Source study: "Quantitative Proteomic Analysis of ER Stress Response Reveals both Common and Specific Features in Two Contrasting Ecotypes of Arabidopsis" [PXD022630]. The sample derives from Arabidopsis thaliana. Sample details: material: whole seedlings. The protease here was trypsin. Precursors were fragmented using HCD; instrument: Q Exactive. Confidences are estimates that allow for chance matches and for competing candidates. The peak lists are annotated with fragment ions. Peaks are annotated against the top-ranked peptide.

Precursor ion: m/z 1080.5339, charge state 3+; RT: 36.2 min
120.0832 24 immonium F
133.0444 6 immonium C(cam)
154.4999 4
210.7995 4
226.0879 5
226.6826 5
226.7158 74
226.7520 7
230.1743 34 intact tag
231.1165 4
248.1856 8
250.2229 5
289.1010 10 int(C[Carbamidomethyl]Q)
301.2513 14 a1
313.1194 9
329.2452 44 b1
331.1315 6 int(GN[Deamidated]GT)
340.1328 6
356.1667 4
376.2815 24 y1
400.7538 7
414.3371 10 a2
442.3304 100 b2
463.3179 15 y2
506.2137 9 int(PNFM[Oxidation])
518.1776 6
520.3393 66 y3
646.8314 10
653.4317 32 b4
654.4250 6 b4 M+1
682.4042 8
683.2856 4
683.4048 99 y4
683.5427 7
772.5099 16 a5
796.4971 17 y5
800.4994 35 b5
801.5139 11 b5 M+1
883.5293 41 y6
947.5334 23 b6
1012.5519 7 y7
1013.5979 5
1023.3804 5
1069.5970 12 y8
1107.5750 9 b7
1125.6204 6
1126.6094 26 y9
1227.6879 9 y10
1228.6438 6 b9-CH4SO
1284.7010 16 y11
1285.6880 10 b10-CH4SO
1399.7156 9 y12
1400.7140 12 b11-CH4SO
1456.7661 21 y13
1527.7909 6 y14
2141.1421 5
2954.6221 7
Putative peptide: [TMT6plex]-VIPNFM[Oxidation]C[Carbamidomethyl]QGGDFTAGN[Deamidated]GTGGESIYGSK[TMT6plex] (fairly confident, 95%)
Mods: a TMT 6/10/11-plex tag on the N-terminus, oxidation on M6, carbamidomethylation on C7, deamidation on N16 and a TMT 6/10/11-plex tag on K27
Elemental formula: C134[13C]8H217N33[15N]2O47S2
Calculated mass: 3238.5317 Da
Matched intensity: 79%
Cleavages seen: 20 of 26
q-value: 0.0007
From protein: Peptidyl-prolyl cis-trans isomerase CYP18-3 (CYP18-3, P34790)
Location: 63-89
Taxon: Arabidopsis thaliana